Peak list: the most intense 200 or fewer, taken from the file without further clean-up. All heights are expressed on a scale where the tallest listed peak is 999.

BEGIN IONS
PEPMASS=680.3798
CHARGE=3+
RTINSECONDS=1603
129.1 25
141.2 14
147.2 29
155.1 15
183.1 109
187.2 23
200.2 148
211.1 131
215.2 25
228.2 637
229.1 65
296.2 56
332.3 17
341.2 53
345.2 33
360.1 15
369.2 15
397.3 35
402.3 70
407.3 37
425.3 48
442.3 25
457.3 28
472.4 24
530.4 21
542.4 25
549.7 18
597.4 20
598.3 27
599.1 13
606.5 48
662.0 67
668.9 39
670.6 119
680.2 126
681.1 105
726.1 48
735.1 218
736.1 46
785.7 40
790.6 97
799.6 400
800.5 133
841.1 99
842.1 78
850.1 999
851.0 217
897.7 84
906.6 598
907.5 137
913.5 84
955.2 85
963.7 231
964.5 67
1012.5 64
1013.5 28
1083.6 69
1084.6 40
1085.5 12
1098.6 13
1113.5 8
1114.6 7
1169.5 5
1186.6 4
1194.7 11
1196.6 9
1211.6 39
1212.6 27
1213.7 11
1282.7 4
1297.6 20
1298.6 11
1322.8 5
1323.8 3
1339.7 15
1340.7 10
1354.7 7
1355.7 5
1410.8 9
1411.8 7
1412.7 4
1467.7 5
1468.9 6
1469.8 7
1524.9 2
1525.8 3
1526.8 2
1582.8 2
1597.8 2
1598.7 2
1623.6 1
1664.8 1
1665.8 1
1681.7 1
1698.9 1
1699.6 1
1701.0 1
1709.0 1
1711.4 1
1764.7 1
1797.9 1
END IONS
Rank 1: LNITEEQQAVLNRKGPTK (99%)
Mass error: +0.2 ppm; Share of listed intensity explained: 73%; Bond coverage: 15 of 17; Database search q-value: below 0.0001; Protein match: Echinoderm microtubule-associated protein-like 1 (Eml1, Q05BC3); Location: 66-83; Taxon: Mus musculus; Precursor neutral mass: 2038.118 Da; Residues the ladder does not order: N12-R13, P16-T17
Matched peaks: y15++ = 850.1, b2 = 228.2, y16++ = 906.6, y14++ = 799.6, y17++ = 963.7, y13++ = 735.1, a2 = 200.2, y7 = 800.5, b2-NH3 = 211.1, y12++ = 670.6, y15-H2O++ = 841.1, y14-H2O++ = 790.6, y17-NH3++ = 955.2, y8 = 913.5, y16-H2O++ = 897.7, y4 = 402.3, y10 = 1083.6, y9 = 1012.5, b3 = 341.2, b4-NH3 = 425.3, y11++ = 606.5, y10 isotope = 1084.6, y11 = 1211.6, y3 = 345.2, y1 = 147.2, y9 isotope = 1013.5, y8++ = 457.3, y11 isotope = 1212.6, b4 = 442.3, y10++ = 542.4, y1-H2O = 129.1, y5 = 530.4, y14 = 1597.8, y15 = 1698.9

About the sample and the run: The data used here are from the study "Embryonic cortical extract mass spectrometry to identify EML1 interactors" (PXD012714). The sample was sourced from Mus musculus. Experimental condition: strain: Swiss; material: embryonic cerebral cortex lysate; time: embryonic day 13.5; extract: Strep-Tactin pull-down, on-bead tryptic digest. enzyme=trypsin. How were the spectra acquired? On Orbitrap Fusion, using HCD. The fragment scans are low resolution (about ±0.5 m/z).